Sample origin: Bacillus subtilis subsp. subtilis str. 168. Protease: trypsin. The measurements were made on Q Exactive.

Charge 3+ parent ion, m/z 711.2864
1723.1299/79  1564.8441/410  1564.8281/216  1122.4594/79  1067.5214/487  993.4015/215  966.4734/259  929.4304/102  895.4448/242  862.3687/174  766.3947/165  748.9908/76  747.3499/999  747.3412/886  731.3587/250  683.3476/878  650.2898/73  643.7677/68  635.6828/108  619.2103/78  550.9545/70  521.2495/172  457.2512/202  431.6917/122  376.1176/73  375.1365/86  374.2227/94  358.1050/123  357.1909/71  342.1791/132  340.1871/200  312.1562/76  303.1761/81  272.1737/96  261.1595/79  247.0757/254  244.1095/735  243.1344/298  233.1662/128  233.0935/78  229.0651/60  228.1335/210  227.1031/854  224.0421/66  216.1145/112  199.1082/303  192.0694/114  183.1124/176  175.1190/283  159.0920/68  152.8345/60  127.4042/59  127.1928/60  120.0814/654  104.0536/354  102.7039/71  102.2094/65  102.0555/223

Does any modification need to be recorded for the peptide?
Yes: oxidation on M14.

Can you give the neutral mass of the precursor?
Result 2130.837 Da; calc: (m/z − 1.00728) × 3.

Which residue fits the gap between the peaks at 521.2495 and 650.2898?
Subtraction gives 129.0403, which matches the residue mass of glutamate (E) (129.0426).

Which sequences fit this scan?
MDENMEFLEMDPEM[Oxidation]AQR
Match confidence: 99%

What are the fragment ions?
102.0555: E immonium | 104.0536: M immonium | 120.0814: F immonium | 175.1190: y1 | 229.0651: b2-H2O | 247.0757: b2 | 303.1761: y2 | 357.1909: y3-NH3 | 358.1050: b3-H2O | 376.1176: b3 | 431.6917: y7(2+) | 457.2512: y4-CH4SO | 521.2495: y4 | 650.2898: y5 | 683.3476: y6-CH4SO | 747.3412: y6 | 862.3687: y7 | 993.4015: y8 | 1122.4594: y9